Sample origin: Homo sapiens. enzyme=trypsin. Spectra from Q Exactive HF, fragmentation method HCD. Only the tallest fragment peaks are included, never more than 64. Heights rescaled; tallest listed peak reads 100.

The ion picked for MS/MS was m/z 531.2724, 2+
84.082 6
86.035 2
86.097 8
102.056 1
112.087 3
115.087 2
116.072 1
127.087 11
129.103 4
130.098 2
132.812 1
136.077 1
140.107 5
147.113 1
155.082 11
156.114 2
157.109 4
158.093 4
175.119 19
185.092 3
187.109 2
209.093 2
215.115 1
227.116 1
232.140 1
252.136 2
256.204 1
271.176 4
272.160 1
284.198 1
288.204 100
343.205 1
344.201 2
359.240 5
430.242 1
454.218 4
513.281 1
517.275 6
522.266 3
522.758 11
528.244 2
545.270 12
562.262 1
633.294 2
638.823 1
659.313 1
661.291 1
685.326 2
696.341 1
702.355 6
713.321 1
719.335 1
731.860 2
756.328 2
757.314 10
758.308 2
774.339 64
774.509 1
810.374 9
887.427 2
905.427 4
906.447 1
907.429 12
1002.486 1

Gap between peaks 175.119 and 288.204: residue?
Spacing 113.085 -> leucine or isoleucine (L/I), residue mass 113.084.

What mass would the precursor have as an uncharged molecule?
With 1.00728 as the proton mass, (m/z − 1.00728) × 2 = 1060.530 Da.

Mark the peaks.
y1: 175.12
y2: 288.20
y4: 517.28
y6: 719.34
y8: 905.43
b4: 430.24
b5: 545.27
b6: 659.31
b7: 774.34
b8: 887.43
y1-H2O: 157.11
y1-NH3: 158.09
y2-NH3: 271.18
b2-NH3: 227.12
b5-NH3: 528.24
b7-H2O: 756.33
b7-NH3: 757.31
parent-H2O++: 522.27
parent-NH3++: 522.76
int. SV: 187.11
immonium L/I: 86.10
immonium R-NH3: 112.09

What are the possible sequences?
RSVSDNDIR (99%)

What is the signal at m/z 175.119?
The peak at m/z 175.119 is assigned to y1, which represents the last residue (R), charge 1+.